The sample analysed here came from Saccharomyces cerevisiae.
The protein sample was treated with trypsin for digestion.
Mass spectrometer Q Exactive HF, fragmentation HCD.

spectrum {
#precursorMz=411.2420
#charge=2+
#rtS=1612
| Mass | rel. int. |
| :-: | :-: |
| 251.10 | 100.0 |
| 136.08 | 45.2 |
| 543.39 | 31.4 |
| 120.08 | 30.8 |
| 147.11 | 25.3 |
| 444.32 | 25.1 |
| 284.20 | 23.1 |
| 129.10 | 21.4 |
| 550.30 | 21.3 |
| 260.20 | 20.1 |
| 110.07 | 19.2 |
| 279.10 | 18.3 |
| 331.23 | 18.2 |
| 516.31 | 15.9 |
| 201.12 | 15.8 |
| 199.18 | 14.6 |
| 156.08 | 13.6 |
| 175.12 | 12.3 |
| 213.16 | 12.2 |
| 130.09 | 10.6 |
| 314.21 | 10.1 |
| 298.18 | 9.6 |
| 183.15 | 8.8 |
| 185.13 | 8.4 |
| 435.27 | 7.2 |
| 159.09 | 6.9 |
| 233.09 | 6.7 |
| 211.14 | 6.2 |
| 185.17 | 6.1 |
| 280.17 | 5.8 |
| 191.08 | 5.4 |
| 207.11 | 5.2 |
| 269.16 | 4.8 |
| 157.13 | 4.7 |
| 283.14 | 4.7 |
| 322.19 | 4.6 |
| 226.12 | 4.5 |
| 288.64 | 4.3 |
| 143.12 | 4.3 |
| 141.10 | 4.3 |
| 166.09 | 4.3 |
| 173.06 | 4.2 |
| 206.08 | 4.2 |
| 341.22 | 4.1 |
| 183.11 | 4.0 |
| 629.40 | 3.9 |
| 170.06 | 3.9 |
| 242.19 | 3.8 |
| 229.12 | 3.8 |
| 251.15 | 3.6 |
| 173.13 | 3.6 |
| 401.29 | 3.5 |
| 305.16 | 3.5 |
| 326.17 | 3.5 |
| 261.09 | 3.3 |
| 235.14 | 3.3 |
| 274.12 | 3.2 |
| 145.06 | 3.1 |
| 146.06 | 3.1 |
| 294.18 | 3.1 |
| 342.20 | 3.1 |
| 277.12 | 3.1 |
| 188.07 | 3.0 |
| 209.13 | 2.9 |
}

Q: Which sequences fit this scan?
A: DYVLALK
Confidence: 99%
Next best: none in contention

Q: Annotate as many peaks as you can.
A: a_2 = 251.10, immonium Y = 136.08, y_5 = 543.39, y_1 = 147.11, y_4 = 444.32, internal-VLA = 284.20, y_1-H2O = 129.10, y_2 = 260.20, b_2 = 279.10, y_3 = 331.23, internal-VL = 213.16, y_1-NH3 = 130.09, y_3-NH3 = 314.21, internal-LA = 185.13, internal-VL-CO = 185.17, internal-LA-CO = 157.13, y_2-H2O = 242.19, b_2-H2O = 261.09

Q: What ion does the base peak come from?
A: The annotation at m/z 251.10 is a_2, which stands for the first 2 residues (DY), charge 1+, minus CO.

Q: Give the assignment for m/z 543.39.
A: mz=543.39; ion=y_5; description=the last 5 residues (VLALK), charge 1+

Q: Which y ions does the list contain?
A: y1, y2, y3, y4 and y5.